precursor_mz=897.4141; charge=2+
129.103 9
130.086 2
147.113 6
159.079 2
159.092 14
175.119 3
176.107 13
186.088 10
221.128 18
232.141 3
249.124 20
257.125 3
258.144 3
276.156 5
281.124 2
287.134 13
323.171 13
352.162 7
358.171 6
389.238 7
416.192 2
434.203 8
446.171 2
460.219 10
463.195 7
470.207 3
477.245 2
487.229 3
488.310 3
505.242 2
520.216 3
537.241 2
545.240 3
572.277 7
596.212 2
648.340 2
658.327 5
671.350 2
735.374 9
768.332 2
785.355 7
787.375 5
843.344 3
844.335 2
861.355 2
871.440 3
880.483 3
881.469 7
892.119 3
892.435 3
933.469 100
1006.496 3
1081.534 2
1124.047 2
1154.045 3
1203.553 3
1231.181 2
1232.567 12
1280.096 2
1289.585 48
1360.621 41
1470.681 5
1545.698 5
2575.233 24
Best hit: FTGQAGN[Ammonia-loss]AMPTSC[Carbamidomethyl]VLEK - 0.70 / none of these - 0.30
Neutral mass: 1792.814 Da
Fragment matches:
129.103 9 y1-H2O
130.086 2 y1-NH3
147.113 6 y1
159.079 2 ?
159.092 14 ?
175.119 3 ?
176.107 13 ?
186.088 10 internal GQ
221.128 18 a2
232.141 3 ?
249.124 20 b2
257.125 3 internal GQA
258.144 3 y2-H2O
276.156 5 y2
281.124 2 ?
287.134 13 internal TGQ
323.171 13 ?
352.162 7 ?
358.171 6 internal TGQA
389.238 7 y3
416.192 2 b4-H2O
434.203 8 b4
446.171 2 internal PTSC[Carbamidomethyl]
460.219 10 internal SC[Carbamidomethyl]VL
463.195 7 ?
470.207 3 ?
477.245 2 a5
487.229 3 b5-H2O
488.310 3 y4
505.242 2 b5
520.216 3 ?
537.241 2 ?
545.240 3 b6-NH3
572.277 7 ?
596.212 2 ?
648.340 2 y5
658.327 5 internal PTSC[Carbamidomethyl]VL
671.350 2 ?
735.374 9 y6
768.332 2 ?
785.355 7 ?
787.375 5 ?
843.344 3 b9-H2O
844.335 2 b9-NH3
861.355 2 b9
871.440 3 ?
880.483 3 ?
881.469 7 ?
892.119 3 ?
892.435 3 ?
933.469 100 y8
1006.496 3 ?
1081.534 2 ?
1124.047 2 ?
1154.045 3 ?
1203.553 3 ?
1231.181 2 ?
1232.567 12 y11
1280.096 2 ?
1289.585 48 y12
1360.621 41 y13
1470.681 5 y14-H2O
1545.698 5 y15
2575.233 24 ?

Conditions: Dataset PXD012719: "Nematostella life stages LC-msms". Taxonomy: Nematostella vectensis. Digestion was done with trypsin. The mass spectrometer was Q Exactive. Note that fragments of known charge are reported as if singly charged.